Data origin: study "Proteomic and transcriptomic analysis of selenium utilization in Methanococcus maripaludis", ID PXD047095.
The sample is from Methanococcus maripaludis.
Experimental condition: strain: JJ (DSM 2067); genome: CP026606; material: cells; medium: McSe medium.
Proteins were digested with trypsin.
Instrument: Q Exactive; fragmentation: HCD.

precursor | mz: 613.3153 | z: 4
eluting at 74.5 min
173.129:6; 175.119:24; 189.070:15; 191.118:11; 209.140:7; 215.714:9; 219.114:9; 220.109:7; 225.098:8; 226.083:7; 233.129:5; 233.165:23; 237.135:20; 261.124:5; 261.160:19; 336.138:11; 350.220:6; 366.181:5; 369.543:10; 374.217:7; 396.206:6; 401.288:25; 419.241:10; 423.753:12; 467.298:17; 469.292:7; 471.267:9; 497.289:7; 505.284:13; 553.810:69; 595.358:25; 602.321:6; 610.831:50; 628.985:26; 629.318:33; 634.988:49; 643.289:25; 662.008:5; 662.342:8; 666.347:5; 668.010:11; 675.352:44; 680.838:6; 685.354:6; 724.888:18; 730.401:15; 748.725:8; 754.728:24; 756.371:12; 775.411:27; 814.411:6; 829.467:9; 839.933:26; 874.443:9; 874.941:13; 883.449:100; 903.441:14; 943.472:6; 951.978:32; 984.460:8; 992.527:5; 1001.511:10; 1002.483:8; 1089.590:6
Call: GMFLVHSETVENPYVATRPFR, very high, 99%
Elemental formula: C111H168N30O31S; Precursor error: +4.4 ppm; Matched intensity: 72%; Protein match: 3-dehydroquinate synthase (aroB', Q6M1B0); Neutral mass: 2449.232 Da; Order not fixed by the main ion series: G1-M2, A16-R18, P19-F20
Assignments: {"883.45": "y15++", "553.81": "y9++", "610.83": "y10++", "634.99": "y16+++", "675.35": "y11++", "951.98": "y16++", "775.41": "y13++", "839.93": "y14++", "754.73": "y19+++", "175.12": "y1", "233.17": "internal-FL-CO", "237.14": "internal-VH", "261.16": "internal-FL", "724.89": "y12++", "189.07": "b2", "730.40": "y6-NH3", "505.28": "y8++", "874.94": "y15-NH3++", "423.75": "y7++", "336.14": "b3", "668.01": "y17+++", "1001.51": "y17++", "369.54": "y9+++", "419.24": "y3", "829.47": "y7-NH3", "874.44": "y15-H2O++", "225.10": "internal-HS", "984.46": "b9-H2O", "497.29": "internal-FLVH", "209.14": "internal-VH-CO", "374.22": "y6++", "1089.59": "y9-NH3", "943.47": "y16-NH3++", "350.22": "internal-LVH", "685.35": "b6", "602.32": "y10-NH3++", "261.12": "internal-PY", "992.53": "y8-NH3", "233.13": "internal-PY-CO", "666.35": "y11-H2O++"}